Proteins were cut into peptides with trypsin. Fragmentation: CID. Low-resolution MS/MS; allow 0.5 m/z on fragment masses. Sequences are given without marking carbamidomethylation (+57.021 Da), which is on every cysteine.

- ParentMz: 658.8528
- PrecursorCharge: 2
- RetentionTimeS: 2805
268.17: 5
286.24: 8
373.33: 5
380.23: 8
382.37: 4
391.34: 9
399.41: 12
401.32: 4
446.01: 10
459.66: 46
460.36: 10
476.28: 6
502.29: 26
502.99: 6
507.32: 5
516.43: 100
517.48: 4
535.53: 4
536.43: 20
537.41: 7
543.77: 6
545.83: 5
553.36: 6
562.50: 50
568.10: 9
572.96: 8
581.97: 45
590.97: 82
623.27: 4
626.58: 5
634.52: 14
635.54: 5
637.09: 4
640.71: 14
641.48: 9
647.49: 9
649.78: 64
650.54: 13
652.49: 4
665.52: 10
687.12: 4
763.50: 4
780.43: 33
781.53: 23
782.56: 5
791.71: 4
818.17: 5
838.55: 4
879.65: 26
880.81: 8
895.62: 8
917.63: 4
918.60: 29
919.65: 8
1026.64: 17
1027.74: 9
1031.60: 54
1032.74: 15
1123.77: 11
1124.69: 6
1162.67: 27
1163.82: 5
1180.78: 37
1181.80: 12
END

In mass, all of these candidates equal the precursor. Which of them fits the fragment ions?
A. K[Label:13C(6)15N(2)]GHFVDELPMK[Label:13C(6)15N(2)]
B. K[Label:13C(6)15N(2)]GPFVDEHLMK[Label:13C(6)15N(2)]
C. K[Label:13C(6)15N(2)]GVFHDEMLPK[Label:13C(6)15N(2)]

B, which is K[Label:13C(6)15N(2)]GPFVDEHLMK[Label:13C(6)15N(2)]. Totals of matched b and y ions: 9 for A, 20 for B and 7 for C.

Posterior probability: 0.99
What each peak is: y2 = 286.24, y3 = 399.41, b9++ = 516.43, y4 = 536.43, b5 = 537.41, y9++ = 562.50, b10++ or y10-H2O++ = 581.97, y10++ = 590.97, b6-H2O = 634.52, y5-H2O = 647.49, precursor-H2O++ = 649.78, b6 = 652.49, y5 = 665.52, y6 = 780.43, b7 = 781.53, b7 isotope = 782.56, y7 = 879.65, y7 isotope = 880.81, b8 = 918.60, b8 isotope = 919.65, y8 = 1026.64, y8 isotope = 1027.74, b9 = 1031.60, b9 isotope = 1032.74, y9 = 1123.77, y9 isotope = 1124.69, b10 = 1162.67, b10 isotope = 1163.82, y10 = 1180.78, y10 isotope = 1181.80